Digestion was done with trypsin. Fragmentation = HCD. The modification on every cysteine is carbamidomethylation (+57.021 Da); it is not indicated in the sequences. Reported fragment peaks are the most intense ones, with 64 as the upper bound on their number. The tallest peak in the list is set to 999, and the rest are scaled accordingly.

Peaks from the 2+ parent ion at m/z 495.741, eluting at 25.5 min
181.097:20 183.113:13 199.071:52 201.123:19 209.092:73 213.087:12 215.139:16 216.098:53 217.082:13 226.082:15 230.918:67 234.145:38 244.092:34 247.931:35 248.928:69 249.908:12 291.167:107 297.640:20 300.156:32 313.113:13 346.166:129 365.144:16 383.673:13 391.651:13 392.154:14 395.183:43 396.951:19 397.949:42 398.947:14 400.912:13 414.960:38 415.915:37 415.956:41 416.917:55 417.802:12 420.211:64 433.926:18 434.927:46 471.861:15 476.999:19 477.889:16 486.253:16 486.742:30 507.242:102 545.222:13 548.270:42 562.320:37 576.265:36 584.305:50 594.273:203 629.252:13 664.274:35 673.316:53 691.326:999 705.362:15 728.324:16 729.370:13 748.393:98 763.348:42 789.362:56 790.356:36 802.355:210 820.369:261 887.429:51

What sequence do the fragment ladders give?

The precursor ion at m/z 495.741 carries charge 2+, so its neutral mass is 989.467 Da.

y series | from C-terminus | start H2O + H+ (19.018):
y2 234.145: +215.127 = a gap, perhaps K + S
y3 291.167: +57.022 = G
y4 420.211: +129.044 = E
y5 507.242: +87.031 = S
y6 594.273: +87.031 = S
y7 691.326: +97.053 = P
y8 820.369: +129.043 = E
The last y ion falls 170.11 short of MH+, which corresponds to a gap, perhaps A + V, or G + L/I

What the steps support is [gap 170.11]EPSSEG[gap 215.127]; they leave the rest open.

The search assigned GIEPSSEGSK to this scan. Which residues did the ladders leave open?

GI accounts for the 170.11 gap (calc. 170.106).
SK accounts for the 215.127 gap (calc. 215.127).
The peptide's calculated mass is 989.467 Da.

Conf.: 0.99
Ions assigned:
y2 234.15
y3 291.17
y4 420.21
y5 507.24
y6 594.27
y6++ 297.64
y7 691.33
y7++ 346.17
y8 820.37
b3 300.16
y6-H2O 576.27
y7-H2O 673.32
y8-H2O 802.36
int. SE-H2O 199.07
int. SE 217.08
int. PSSEGS 545.22